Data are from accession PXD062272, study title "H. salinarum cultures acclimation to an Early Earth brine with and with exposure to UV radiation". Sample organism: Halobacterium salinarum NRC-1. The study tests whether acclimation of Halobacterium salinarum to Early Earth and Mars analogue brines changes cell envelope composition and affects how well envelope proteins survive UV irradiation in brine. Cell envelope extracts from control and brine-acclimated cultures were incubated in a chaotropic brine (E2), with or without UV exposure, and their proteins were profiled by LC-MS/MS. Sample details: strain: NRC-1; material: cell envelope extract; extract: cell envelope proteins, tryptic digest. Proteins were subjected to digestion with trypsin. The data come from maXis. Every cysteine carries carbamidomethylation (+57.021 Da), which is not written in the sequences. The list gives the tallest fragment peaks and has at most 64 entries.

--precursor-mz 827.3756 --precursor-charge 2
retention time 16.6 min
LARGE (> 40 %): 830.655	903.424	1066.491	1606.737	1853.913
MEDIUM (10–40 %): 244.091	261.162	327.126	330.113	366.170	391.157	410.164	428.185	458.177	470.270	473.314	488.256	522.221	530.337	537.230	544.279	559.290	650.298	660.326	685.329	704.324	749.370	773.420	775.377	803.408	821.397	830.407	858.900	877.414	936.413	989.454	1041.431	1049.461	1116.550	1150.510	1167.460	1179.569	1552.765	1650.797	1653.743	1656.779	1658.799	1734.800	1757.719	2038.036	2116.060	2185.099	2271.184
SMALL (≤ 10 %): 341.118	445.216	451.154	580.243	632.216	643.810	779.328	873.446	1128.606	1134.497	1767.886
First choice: DQFLDVGGYDPNTGR (very likely, 90%)
PTMs: none
Formula: C71H104N20O26
Calculated monoisotopic mass: 1652.7431 Da
Intensity explained: 8%
Bond coverage: 5 of 14
Stretches of unproven order: D1-Q2, D5-V6, G7-D10, P11-R15
Fragment assignments: 244.091 = b2 | 391.157 = b3 | 544.279 = y5 | 936.413 = y9 | 1150.510 = y11 | 1653.743 = parent